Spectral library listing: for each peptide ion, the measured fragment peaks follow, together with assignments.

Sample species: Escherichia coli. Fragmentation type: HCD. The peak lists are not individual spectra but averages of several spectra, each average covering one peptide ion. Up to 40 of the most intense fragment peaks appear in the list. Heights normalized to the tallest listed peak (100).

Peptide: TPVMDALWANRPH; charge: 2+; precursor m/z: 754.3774
<peaks>
mz:110.07 ab:52 <H immonium>
mz:120.08 ab:53
mz:129.10 ab:39
mz:130.09 ab:19
mz:136.08 ab:55
mz:147.11 ab:32
mz:155.12 ab:24
mz:156.08 ab:23 <y1>
mz:159.09 ab:17 <W immonium>
mz:169.13 ab:57 <int(PV-CO)>
mz:171.11 ab:77 <a2>
mz:175.09 ab:27
mz:175.12 ab:57
mz:185.17 ab:22
mz:197.13 ab:52 <int(PV)>
mz:199.11 ab:83 <b2>
mz:199.18 ab:16
mz:201.12 ab:21
mz:203.12 ab:32 <int(VM-CO)>
mz:213.16 ab:24
mz:231.12 ab:22 <int(VM)>
mz:235.12 ab:17 <y2-H2O>
mz:253.13 ab:35 <y2>
mz:274.19 ab:37
mz:280.17 ab:21 <b3-H2O>
mz:298.18 ab:73 <b3>
mz:318.11 ab:17 <int(MDA)>
mz:443.20 ab:29 <int(PVMD)>
mz:523.27 ab:25 <y4>
mz:544.24 ab:22 <b5>
mz:594.31 ab:63 <y5>
mz:615.28 ab:18 <b6>
mz:643.33 ab:16
mz:780.39 ab:100 <y6>
mz:893.47 ab:49 <y7>
mz:964.51 ab:57 <y8>
mz:1073.52 ab:15
mz:1079.54 ab:62 <y9>
mz:1210.58 ab:74 <y10>
mz:1309.65 ab:31 <y11>
</peaks>
Confidence: high, 99%

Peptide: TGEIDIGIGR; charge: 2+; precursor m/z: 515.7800
<peaks>
mz:72.08 ab:44
mz:74.06 ab:23 <a1>
mz:84.05 ab:18 <E-H2O immonium>
mz:84.08 ab:13
mz:86.10 ab:100 <L/I immonium>
mz:87.06 ab:7
mz:101.07 ab:9
mz:102.06 ab:24 <E immonium>
mz:110.07 ab:11
mz:120.08 ab:27
mz:129.10 ab:23
mz:130.09 ab:7
mz:131.08 ab:15 <a2>
mz:136.08 ab:17
mz:143.12 ab:21
mz:147.11 ab:9
mz:158.09 ab:6 <y1-NH3>
mz:159.08 ab:49 <b2>
mz:159.09 ab:6
mz:159.11 ab:9
mz:175.12 ab:24 <y1>
mz:185.17 ab:29
mz:187.07 ab:12 <int(GE)>
mz:197.13 ab:17
mz:200.14 ab:9
mz:201.12 ab:7
mz:213.16 ab:21
mz:215.12 ab:5 <y2-NH3>
mz:215.14 ab:12
mz:228.13 ab:8 <int(GIG)>
mz:232.14 ab:10 <y2>
mz:270.11 ab:6 <b3-H2O>
mz:288.12 ab:43 <b3>
mz:345.22 ab:6 <y3>
mz:402.25 ab:37 <y4>
mz:630.36 ab:51 <y6>
mz:718.39 ab:38
mz:743.44 ab:26 <y7>
mz:872.49 ab:7 <y8>
mz:929.51 ab:8 <y9>
</peaks>
Confidence: high, 99%